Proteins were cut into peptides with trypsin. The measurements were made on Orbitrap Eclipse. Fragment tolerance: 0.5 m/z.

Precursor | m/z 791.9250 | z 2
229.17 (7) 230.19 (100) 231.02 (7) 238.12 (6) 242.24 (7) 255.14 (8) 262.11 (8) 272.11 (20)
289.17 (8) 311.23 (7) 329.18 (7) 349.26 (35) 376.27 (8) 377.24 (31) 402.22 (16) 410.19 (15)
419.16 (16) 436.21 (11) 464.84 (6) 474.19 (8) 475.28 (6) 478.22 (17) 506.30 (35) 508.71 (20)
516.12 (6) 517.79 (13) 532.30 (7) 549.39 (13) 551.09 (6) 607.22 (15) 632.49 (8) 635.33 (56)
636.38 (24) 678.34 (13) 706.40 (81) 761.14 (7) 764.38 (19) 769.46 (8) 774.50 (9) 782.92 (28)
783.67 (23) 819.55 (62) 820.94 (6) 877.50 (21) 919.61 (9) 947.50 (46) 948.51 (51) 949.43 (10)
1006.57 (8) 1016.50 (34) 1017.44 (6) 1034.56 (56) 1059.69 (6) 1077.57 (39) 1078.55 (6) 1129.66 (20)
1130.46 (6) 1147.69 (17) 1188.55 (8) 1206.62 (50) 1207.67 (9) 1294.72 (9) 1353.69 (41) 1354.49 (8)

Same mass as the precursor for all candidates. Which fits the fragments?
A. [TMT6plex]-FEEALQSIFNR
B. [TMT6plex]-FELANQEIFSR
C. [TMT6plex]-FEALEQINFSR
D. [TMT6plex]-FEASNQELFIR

Chosen: A ([TMT6plex]-FEEALQSIFNR).

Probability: 0.99
Peak annotations: [(289.17, "y_2"), (436.21, "y_3"), (549.39, "y_4"), (636.38, "y_5"), (764.38, "y_6"), (877.50, "y_7"), (948.51, "y_8"), (1077.57, "y_9"), (1206.62, "y_10"), (377.24, "b_1"), (506.30, "b_2"), (635.33, "b_3"), (706.40, "b_4"), (819.55, "b_5"), (947.50, "b_6"), (1034.56, "b_7"), (1147.69, "b_8"), (1294.72, "b_9"), (272.11, "y_2-NH3"), (419.16, "y_3-NH3"), (532.30, "y_4-NH3"), (1059.69, "y_9-H2O"), (1188.55, "y_10-H2O"), (1016.50, "b_7-H2O"), (1129.66, "b_8-H2O"), (349.26, "a_1"), (478.22, "a_2"), (607.22, "a_3"), (678.34, "a_4"), (1006.57, "a_7"), (782.92, "parent-H2O++"), (949.43, "y_8 isotope"), (1078.55, "y_9 isotope"), (1130.46, "b_8-H2O isotope"), (1207.67, "y_10 isotope")]